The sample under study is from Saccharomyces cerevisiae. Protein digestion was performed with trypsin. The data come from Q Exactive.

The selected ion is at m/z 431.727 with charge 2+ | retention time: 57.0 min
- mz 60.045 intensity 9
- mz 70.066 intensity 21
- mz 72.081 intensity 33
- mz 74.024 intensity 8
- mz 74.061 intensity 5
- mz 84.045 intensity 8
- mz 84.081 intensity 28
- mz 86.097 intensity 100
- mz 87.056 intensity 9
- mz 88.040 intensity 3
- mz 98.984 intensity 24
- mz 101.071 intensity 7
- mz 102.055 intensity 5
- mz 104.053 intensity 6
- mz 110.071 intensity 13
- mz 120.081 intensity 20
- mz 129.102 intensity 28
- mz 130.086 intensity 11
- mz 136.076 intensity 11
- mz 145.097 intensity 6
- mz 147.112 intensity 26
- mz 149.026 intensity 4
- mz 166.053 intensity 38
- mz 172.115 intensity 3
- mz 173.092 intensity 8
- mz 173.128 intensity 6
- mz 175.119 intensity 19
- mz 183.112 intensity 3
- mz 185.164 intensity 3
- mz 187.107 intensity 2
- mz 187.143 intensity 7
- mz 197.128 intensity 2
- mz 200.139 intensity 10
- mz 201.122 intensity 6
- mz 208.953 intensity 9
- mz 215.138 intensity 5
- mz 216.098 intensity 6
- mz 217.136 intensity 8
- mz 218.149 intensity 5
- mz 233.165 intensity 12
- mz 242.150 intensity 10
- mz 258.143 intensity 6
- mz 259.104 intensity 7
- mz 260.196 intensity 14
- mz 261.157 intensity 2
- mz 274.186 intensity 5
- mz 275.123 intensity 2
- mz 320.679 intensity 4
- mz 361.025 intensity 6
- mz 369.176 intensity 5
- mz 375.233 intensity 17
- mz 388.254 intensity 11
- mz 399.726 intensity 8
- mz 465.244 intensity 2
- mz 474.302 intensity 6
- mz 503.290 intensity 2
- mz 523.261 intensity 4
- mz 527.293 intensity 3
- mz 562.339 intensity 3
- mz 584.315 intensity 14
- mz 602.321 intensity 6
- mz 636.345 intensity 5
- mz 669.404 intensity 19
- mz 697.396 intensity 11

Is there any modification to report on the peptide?
Yes (oxidation on M7).

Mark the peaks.
mz,ion
166.053,y1 +M[Oxidation]
527.293,b4
584.315,b5 +G
697.396,b6 +L
215.138,y2-CH4SO
669.404,a6
399.726,parent-CH4SO(2+)
84.045,imm. E-H2O
86.097,imm. L/I
101.071,imm. Q
102.055,imm. E
104.053,imm. M

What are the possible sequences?
1) LREQGLM[Oxidation] [0.90]

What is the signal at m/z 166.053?
The ion y1 accounts for m/z 166.053: the last residue (M), charge 1+.

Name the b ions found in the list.
b4, b5 and b6.

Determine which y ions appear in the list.
y1.

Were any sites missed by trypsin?
1 (after R2).